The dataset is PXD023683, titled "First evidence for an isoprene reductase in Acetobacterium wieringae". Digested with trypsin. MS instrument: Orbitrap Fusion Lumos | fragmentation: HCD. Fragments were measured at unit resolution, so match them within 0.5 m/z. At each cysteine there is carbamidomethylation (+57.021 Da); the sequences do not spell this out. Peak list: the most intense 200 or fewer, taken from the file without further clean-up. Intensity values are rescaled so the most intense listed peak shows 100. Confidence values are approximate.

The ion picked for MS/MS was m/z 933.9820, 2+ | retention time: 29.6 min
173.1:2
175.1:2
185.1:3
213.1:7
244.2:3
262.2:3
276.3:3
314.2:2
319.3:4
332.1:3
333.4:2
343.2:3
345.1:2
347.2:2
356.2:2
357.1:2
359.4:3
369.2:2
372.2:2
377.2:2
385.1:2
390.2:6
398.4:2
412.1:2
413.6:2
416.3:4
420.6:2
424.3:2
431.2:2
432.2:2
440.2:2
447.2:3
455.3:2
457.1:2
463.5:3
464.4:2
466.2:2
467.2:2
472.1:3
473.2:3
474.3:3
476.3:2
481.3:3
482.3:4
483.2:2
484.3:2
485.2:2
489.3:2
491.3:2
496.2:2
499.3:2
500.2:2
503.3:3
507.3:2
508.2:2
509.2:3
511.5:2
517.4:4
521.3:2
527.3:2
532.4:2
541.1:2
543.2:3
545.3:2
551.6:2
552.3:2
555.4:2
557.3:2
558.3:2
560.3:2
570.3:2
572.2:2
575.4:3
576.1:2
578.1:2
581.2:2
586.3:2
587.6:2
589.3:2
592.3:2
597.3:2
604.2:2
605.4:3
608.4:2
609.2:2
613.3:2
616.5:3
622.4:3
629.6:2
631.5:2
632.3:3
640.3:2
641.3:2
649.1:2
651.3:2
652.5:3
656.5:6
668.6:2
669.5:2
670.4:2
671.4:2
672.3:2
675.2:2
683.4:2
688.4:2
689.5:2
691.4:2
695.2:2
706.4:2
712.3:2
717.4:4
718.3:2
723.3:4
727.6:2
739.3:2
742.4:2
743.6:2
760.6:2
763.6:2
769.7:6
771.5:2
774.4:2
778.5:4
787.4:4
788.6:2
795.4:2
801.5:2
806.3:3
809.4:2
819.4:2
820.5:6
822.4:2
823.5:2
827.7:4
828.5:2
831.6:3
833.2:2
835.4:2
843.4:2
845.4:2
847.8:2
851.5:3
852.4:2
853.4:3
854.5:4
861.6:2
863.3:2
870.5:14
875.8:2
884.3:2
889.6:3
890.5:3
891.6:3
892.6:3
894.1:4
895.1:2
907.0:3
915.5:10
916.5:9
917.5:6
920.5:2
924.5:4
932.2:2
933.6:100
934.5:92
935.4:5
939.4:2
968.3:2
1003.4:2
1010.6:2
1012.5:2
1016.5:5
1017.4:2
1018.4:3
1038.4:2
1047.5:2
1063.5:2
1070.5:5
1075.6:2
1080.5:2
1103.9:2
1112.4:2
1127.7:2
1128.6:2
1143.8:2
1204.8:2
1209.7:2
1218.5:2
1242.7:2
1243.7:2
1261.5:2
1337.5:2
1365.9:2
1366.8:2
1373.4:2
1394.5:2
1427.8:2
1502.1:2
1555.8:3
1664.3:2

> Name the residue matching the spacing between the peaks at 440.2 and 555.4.
That is a gap of 115.2, so it matches aspartate (D) (residue mass 115.0).

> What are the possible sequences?
VLVQDANGHISTELAGDK
Assignment confidence: 99%

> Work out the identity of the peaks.
185.1 (a(2)), 213.1 (b(2)), 244.2 (y(2)-H2O), 262.2 (y(2)), 319.3 (y(3)), 372.2 (y(4)-H2O), 390.2 (y(4)), 440.2 (b(4)), 503.3 (y(5)), 527.3 (a(5)), 555.4 (b(5)), 608.4 (b(6)-H2O), 632.3 (y(6)), 723.3 (b(7)-NH3), 778.5 (y(15)^2), 820.5 (y(8)), 1047.5 (b(10)), 1070.5 (y(10)), 1555.8 (y(15))

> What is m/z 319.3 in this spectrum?
For m/z 319.3, the assignment is y(3): the last 3 residues (GDK), charge 1+.